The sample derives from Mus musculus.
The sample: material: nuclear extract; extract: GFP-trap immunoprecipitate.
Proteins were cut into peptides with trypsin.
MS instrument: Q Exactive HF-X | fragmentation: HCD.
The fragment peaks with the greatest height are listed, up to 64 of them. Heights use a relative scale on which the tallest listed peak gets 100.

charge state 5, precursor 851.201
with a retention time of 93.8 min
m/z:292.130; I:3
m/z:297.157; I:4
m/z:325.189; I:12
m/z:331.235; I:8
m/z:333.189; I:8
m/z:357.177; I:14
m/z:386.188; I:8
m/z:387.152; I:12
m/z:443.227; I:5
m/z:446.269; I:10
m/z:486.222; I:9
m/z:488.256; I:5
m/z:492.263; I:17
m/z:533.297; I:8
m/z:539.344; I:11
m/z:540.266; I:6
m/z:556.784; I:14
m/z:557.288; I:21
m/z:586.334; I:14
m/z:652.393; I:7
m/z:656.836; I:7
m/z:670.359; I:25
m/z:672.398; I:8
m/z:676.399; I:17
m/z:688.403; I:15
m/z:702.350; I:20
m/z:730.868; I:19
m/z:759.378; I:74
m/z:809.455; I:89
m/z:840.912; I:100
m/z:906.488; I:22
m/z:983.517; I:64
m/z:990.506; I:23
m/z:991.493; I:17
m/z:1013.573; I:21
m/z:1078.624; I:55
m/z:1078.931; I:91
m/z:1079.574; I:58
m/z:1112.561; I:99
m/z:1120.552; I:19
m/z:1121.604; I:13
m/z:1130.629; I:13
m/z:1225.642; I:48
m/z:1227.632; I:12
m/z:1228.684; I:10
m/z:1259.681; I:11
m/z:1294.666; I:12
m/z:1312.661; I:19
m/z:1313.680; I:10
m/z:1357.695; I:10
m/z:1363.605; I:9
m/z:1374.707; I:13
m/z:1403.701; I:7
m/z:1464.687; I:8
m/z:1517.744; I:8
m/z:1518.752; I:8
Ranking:
- [Acetyl]-SAGEVERLVELSGGTGGDEEEEWLYGGPWDVHVHSDLAK (prob. 90%)
Monoisotopic mass: 4250.9669 Da; Explained intensity: 54%; Backbone bonds with an ion: 18 of 38; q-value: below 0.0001; From protein: Pre-mRNA 3'-end-processing factor FIP1 (Fip1l1, Q9D824); Location: 2-40; Organism: Mus musculus; Order not fixed by the main ion series: S1-E4, E6-R7, L8-V9, G13-E22, W23-L24, P28-W29, D30-V31, H32-V33, L37-K39
Peak identities:
840.91: y15^2+
1112.56: b10
759.38: y14^2+
983.52: b9
1225.64: b11
670.36: y6
990.51: y17^2+
906.49: y8
702.35: y12^2+
1312.66: b12
730.87: y13^2+
1120.55: y10
492.26: b9^2+
556.78: b10^2+
357.18: internal AGEV
1294.67: b12-18
387.15: b4
446.27: y4
486.22: b5
386.19: b7^2+
1518.75: y14 M+1
533.30: y5
1517.74: y14
1464.69: b28-18^2+
331.24: y3
1403.70: y12
656.84: b12^2+